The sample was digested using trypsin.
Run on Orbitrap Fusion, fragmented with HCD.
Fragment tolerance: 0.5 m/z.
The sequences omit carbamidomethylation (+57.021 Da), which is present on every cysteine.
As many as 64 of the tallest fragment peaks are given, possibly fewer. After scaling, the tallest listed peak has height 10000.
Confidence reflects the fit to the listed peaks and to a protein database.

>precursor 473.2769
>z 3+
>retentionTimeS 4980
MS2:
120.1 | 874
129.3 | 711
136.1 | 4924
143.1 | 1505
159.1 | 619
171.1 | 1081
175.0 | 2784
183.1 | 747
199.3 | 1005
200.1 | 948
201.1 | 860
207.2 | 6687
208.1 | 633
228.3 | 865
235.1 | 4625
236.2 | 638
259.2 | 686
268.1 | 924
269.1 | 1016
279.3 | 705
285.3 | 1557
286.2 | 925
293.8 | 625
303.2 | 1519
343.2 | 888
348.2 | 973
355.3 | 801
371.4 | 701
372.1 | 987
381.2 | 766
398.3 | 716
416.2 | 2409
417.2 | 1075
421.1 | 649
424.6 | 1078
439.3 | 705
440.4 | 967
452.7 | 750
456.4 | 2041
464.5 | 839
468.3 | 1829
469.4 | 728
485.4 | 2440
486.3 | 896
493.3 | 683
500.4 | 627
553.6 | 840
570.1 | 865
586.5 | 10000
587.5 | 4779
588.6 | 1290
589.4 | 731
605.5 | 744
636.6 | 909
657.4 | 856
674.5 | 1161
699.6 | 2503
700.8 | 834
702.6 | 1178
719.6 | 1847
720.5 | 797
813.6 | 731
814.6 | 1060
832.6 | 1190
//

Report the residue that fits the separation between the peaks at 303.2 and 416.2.
The residue mass of leucine or isoleucine (L/I) is 113.1, which matches the gap of 113.0.

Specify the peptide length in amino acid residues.
Residues: 13.

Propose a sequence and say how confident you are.
AYLSGLNIIGLQR
ID confidence: very strong

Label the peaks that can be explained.
imm Y (136.1), a2 (207.2), b2 (235.1), y2-H2O (285.3), y5++ (293.8), y2 (303.2), b3 (348.2), y3 (416.2), y5 (586.5), y5 isotope (587.5), b6 (605.5), y6 (699.6), y6 isotope (700.8), b7 (719.6), b7 isotope (720.5), y7 (813.6), b8 (832.6)

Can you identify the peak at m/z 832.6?
At m/z 832.6: b8, corresponding to the first 8 residues (AYLSGLNI), charge 1+.

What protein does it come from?
Acyl-[acyl-carrier-protein]--UDP-N-acetylglucosamine O-acyltransferase (lpxA, A0A2N9AIM4), residues 189 to 201.

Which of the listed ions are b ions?
b2, b3, b6, b7 and b8.

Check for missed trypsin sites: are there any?
Count: 0.